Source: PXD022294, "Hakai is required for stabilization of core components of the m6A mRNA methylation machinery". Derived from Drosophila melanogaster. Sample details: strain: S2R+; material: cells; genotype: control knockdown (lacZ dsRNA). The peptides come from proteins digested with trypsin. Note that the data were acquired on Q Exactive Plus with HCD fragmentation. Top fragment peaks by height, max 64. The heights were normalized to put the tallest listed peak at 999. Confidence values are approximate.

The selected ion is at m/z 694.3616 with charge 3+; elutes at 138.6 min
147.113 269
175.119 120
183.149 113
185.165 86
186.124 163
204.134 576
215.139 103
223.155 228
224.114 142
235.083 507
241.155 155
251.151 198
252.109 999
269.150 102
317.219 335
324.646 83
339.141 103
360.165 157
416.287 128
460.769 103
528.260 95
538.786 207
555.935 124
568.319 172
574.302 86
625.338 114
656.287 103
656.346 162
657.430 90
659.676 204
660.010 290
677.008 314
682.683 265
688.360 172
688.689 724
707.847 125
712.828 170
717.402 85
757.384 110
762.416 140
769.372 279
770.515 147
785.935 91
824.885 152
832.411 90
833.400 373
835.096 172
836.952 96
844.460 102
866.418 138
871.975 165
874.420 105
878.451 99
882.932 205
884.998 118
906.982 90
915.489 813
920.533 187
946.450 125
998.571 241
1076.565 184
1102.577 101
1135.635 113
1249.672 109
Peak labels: {"y1": 147.11, "y2-18": 186.12, "y2": 204.13, "a2": 224.11, "b2-17": 235.08, "b2": 252.11, "y3": 317.22, "b6^2": 324.65, "b3": 339.14, "b7^2": 360.17, "y4": 416.29, "y9^2": 568.32, "y10^2": 625.34, "b11^2": 656.29, "y17^3": 656.35, "y6": 657.43, "parent-18^3": 688.36, "parent-17^3": 688.69, "b12^2": 712.83, "y12^2": 717.40, "b13^2": 769.37, "y7": 770.52, "y13^2": 785.94, "b14-17^2": 824.89, "b8": 832.41, "b14^2": 833.40, "y15^2": 871.98, "b15-17^2": 874.42, "b15^2": 882.93, "y16-17^2": 906.98, "y16^2": 915.49, "b9": 946.45, "y8": 998.57, "y9": 1135.64, "y10": 1249.67}
Call: NHSATHALNHC[Nethylmaleimide]LLQVLGK (99%)
Elemental formula: C90H145N29O26S
Precursor mass error: -0.3 ppm
Share of listed intensity explained: 66%
Bonds covered: 16 of 17